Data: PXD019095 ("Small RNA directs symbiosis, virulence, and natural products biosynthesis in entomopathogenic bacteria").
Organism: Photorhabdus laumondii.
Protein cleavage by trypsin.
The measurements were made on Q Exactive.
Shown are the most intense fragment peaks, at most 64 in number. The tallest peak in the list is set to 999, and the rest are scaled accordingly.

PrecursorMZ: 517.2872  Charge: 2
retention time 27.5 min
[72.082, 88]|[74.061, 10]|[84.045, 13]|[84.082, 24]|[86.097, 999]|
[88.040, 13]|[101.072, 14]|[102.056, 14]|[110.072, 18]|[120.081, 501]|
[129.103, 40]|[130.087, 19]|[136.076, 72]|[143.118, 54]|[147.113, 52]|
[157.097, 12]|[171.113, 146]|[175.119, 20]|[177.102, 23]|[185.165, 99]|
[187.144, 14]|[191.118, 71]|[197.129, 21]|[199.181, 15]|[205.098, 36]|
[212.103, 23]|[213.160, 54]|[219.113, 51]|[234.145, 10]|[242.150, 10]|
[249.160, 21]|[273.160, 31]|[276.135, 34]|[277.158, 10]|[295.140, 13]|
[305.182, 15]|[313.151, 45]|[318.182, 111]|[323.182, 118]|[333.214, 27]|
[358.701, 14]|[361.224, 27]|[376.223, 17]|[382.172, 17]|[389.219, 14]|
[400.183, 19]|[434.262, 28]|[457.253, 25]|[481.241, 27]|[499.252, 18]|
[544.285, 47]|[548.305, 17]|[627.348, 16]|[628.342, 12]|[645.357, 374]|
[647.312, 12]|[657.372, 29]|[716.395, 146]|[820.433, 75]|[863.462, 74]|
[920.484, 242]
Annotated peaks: 72.08 (V immonium); 74.06 (T immonium); 84.08 (K-NH3 immonium); 86.10 (L/I immonium); 120.08 (F immonium); 129.10 (y1-H2O); 130.09 (y1-NH3); 143.12 (a2); 147.11 (y1); 171.11 (b2); 177.10 (int. GF-CO); 191.12 (int. FA-CO); 205.10 (int. GF); 212.10 (int. PN); 219.11 (int. FA); 276.14 (int. GFA); 295.14 (int. PNT-H2O); 313.15 (int. PNT); 318.18 (b3); 323.18 (y6++); 333.21 (y3); 358.70 (y7++); 361.22 (a4); 389.22 (b4); 400.18 (int. PNTS); 434.26 (y4); 499.25 (int. PNTSV); 548.31 (y5); 627.35 (y6-H2O); 628.34 (y6-H2O isotope); 645.36 (y6); 716.40 (y7); 863.46 (y8); 920.48 (y9)
Suggested sequence: IGFAPNTSVK 99%
Modifications: none | Elemental formula: C47H76N12O14 | Monoisotopic mass: 1032.5604 Da | Precursor error: -0.5 ppm | Matched intensity: 83% | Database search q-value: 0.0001 | Taxon: Photorhabdus laumondii | Residues whose order the peaks leave open: S8-V9